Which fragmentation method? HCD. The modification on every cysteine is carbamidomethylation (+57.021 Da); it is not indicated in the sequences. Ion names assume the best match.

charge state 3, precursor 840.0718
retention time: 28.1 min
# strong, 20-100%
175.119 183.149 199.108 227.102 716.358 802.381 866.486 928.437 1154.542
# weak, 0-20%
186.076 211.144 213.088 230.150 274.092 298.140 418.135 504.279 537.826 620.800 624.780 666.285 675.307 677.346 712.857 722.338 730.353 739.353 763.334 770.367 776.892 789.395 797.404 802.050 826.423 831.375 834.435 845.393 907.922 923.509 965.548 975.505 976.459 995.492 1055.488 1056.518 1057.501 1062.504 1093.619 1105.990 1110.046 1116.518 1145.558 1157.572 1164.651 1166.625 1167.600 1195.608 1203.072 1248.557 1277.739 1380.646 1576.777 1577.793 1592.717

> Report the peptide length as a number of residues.
Its length is 24 residues.

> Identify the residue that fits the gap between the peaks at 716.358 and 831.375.
The difference is 115.017, which corresponds to aspartate (D), residue mass 115.027.

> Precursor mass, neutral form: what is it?
2517.194 Da, obtained as 3 × (m/z − 1.00728).

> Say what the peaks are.
y1 +R	175.119
y4 +VTE	504.279
y6 +PD	716.358
y7 +D	831.375
y8 +P	928.437
y9 +K	1056.518
y10 +T	1157.572
y17^2	907.922
y18^2 +H	976.459
y20^2 +SA	1055.488
y21^2 +T	1105.990
y22^2 +P	1154.542
y23^2 +P	1203.072
y23^3	802.381
b2 +LP	211.144
b10	975.505
b21^2	1057.501
a2	183.149
internal PT	199.108
internal PD	213.088
internal TK	230.150

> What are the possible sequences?
LPPTSAHGN(deam)VAEGETKPDPDVTER, 99%